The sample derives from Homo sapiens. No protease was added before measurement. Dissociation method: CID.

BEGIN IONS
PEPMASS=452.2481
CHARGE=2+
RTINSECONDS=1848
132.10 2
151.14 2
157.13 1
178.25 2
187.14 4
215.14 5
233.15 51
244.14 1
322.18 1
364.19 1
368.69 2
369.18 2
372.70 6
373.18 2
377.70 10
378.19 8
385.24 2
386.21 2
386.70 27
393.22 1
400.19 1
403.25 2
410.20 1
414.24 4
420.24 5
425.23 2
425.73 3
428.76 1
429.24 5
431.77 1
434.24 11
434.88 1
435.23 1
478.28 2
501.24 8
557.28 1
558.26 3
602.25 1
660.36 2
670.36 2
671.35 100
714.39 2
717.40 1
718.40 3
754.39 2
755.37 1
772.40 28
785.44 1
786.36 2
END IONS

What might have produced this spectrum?
SREQGITL
Posterior probability: 0.99
Competing matches: none in contention

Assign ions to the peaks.
132.10 y1, 215.14 y2-H2O, 233.15 y2, 244.14 b2, 373.18 b3, 377.70 b7-H2O 2+, 378.19 b7-NH3 2+, 385.24 y4-H2O, 386.70 b7 2+, 403.25 y4, 501.24 b4, 558.26 b5, 660.36 y6, 671.35 b6, 754.39 b7-H2O, 755.37 b7-NH3, 772.40 b7

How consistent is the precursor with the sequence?
Compared with the calculated m/z (452.2483), the error amounts to -0.6 ppm.